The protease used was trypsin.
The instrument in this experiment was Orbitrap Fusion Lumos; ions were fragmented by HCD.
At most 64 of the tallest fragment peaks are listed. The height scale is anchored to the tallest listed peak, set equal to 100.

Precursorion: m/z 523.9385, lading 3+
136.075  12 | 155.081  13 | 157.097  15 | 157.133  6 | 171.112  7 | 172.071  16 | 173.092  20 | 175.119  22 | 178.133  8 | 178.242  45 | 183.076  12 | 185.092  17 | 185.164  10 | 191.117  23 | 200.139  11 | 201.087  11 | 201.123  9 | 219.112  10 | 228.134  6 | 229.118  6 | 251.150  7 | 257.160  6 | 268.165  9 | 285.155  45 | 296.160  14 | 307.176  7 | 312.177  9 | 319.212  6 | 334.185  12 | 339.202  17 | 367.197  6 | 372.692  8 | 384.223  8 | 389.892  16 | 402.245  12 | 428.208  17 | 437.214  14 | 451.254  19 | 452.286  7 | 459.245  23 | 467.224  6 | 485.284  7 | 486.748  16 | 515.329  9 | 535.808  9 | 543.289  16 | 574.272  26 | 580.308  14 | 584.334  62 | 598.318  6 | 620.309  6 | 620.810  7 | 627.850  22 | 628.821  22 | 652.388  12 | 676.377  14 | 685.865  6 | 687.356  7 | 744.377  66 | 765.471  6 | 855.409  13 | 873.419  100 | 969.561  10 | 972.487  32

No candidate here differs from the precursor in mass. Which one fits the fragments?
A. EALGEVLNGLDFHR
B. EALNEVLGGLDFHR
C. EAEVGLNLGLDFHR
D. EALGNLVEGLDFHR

EALGNLVEGLDFHR, candidate D.

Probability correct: 0.99
Labelled peaks: 171.112 internal LG; 172.071 internal GN; 173.092 a2; 175.119 y1; 183.076 b2-H2O; 200.139 internal NL-CO; 201.087 b2; 201.123 internal VE-CO; 228.134 internal NL; 229.118 internal VE; 285.155 internal LGN; 296.160 b3-H2O; 312.177 y2; 372.692 y6²⁺; 384.223 internal GNLV; 428.208 y7-H2O²⁺; 437.214 y7²⁺; 459.245 y3; 467.224 b5-H2O; 486.748 y8²⁺; 543.289 y9²⁺; 574.272 y4; 580.308 b6-H2O; 598.318 b6; 620.309 y11-NH3²⁺; 620.810 y11-NH3²⁺ M+1; 628.821 y11²⁺; 687.356 y5; 744.377 y6; 855.409 y7-H2O; 873.419 y7; 972.487 y8